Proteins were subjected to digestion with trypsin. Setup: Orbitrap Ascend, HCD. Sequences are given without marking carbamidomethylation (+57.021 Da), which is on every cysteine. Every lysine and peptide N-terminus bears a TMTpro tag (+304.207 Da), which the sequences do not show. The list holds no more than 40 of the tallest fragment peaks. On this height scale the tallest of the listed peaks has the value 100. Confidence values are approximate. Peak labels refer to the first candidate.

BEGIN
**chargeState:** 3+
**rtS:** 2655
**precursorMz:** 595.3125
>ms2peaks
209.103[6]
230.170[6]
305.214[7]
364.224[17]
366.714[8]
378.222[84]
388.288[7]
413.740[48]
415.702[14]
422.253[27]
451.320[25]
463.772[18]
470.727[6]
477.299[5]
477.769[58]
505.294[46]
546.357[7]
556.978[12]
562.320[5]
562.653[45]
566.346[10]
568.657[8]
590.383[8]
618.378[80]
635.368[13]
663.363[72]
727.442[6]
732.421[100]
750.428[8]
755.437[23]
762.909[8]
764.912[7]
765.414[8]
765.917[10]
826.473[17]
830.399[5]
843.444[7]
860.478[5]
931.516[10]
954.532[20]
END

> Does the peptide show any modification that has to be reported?
Yes. Reportable: phosphorylation on S8.

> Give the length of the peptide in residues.
Number of residues: 10.

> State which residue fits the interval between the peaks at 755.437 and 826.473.
That is a gap of 71.036, so it matches alanine (A) (residue mass 71.037).

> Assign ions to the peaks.
internal HA 209.103, intact tag 305.214, y4-H3PO4++ 366.714, b4++ 378.222, b5++ 413.740, y4++ 415.702, y1 451.320, y5-H2O++ 470.727, a2 477.299, b6++ 477.769, b2 505.294, p-H3PO4+++ 562.653, y2 566.346, a3 590.383, b3 618.378, y3-H3PO4 635.368, a4 727.442, y4-H3PO4 732.421, b4 755.437, b5 826.473, y4 830.399, y5-H3PO4 860.478, y6-H3PO4 931.516, b6 954.532

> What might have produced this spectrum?
AEIHAQPS[Phospho]DK
Conf.: 0.99